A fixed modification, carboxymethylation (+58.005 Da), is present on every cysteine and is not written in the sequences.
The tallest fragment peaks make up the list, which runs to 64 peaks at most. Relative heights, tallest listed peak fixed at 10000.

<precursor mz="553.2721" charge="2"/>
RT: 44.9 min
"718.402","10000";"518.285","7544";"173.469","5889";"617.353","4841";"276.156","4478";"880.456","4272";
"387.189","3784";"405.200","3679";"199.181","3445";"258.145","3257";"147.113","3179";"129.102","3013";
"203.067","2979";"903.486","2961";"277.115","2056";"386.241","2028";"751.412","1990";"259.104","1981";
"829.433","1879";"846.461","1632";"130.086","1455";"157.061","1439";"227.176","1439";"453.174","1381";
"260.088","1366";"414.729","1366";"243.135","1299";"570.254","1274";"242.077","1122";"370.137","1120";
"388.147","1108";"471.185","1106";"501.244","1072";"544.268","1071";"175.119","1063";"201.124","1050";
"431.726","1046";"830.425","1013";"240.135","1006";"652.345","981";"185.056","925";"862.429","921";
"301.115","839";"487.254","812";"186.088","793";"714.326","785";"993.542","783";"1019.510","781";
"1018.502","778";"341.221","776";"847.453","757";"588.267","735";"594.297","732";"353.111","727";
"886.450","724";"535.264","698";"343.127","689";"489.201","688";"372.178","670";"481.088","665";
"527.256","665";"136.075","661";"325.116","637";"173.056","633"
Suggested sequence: SN[Deamidated]GQTVIEEK (98%)
Monoisotopic mass: 1104.5299 Da; Mass error: -0.2 ppm; Matched intensity: 65%; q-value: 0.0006; Neutral mass: 1104.530 Da; Order not shown by the fragments: none
Interpreted peaks:
  129.102 y1-H2O
  130.086 y1-NH3
  147.113 y1
  173.056 internal-N[Deamidated]G
  185.056 b2-H2O
  186.088 internal-GQ
  201.124 internal-TV
  203.067 b2
  242.077 b3-H2O
  243.135 internal-IE
  258.145 y2-H2O
  260.088 b3
  276.156 y2
  301.115 internal-N[Deamidated]GQ
  370.137 b4-H2O
  372.178 internal-IEE
  387.189 y3-H2O
  388.147 b4
  405.200 y3
  414.729 y7-H2O^2
  471.185 b5-H2O
  489.201 b5
  501.244 y9-NH3^2
  518.285 y4
  544.268 parent-H2O^2
  570.254 b6-H2O
  588.267 b6
  617.353 y5
  718.402 y6
  829.433 y7-NH3
  846.461 y7
  886.450 y8-NH3
  903.486 y8
  1018.502 y9
  1019.510 y9 13C

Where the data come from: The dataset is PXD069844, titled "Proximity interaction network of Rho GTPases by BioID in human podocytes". The specimen is from Homo sapiens. Recorded for this sample: material: immortalized podocytes, streptavidin pulldown; treatment: BioID bait Rac1; genotype: nucleotide-free mutant. Proteolysis: trypsin. Mass spectrometer used: Orbitrap Fusion.